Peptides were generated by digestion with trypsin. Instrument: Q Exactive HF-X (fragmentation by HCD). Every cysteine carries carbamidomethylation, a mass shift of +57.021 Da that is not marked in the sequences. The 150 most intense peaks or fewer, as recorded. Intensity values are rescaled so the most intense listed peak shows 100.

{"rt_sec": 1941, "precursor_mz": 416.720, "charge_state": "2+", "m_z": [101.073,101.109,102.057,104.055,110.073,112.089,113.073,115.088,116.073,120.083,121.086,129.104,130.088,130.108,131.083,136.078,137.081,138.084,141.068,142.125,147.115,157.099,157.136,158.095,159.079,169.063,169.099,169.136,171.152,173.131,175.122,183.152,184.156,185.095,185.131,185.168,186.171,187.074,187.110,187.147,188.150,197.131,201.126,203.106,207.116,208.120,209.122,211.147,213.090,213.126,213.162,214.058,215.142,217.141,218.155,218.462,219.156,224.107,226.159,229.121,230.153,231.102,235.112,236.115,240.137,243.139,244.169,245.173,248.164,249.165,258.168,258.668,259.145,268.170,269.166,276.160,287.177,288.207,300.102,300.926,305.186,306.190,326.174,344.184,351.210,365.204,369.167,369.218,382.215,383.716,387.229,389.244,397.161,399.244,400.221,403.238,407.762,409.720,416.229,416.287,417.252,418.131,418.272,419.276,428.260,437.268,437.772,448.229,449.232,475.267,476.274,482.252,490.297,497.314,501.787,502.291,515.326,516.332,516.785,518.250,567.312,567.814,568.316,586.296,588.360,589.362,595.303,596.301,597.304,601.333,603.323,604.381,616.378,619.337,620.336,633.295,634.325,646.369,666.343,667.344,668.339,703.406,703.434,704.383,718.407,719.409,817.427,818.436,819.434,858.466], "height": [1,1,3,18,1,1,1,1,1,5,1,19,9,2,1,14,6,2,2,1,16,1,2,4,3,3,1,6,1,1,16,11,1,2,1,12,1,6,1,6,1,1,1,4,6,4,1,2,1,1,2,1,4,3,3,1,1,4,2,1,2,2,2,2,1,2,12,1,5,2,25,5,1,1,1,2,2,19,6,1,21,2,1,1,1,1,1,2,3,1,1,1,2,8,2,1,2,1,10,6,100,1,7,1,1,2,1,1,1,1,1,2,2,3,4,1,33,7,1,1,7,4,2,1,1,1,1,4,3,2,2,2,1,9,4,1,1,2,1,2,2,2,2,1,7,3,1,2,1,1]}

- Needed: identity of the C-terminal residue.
  Residue: lysine (K).

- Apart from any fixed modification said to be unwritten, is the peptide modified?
  No modifications to list.

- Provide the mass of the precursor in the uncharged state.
  The expression (m/z − 1.00728) × 2 evaluates to 831.425 Da.

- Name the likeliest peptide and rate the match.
  EGMPIGTK [good, 95%]

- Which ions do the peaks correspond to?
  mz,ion
101.109,immonium K
102.057,a1
104.055,immonium M
129.104,y1-H2O
130.088,y1-NH3
130.108,y1-H2O isotope
147.115,y1
159.079,a2
169.063,b2-H2O
187.074,b2
201.126,y4-NH3^2+
230.153,y2-H2O
248.164,y2
249.165,y2 isotope
258.168,y5^2+
258.668,y5^2+ isotope
268.170,int PIG
287.177,y3-H2O
300.102,b3-H2O
305.186,y3
306.190,y3 isotope
369.218,int PIGT
397.161,b4-H2O
497.314,y5-H2O
515.326,y5
516.332,y5 isotope
646.369,y6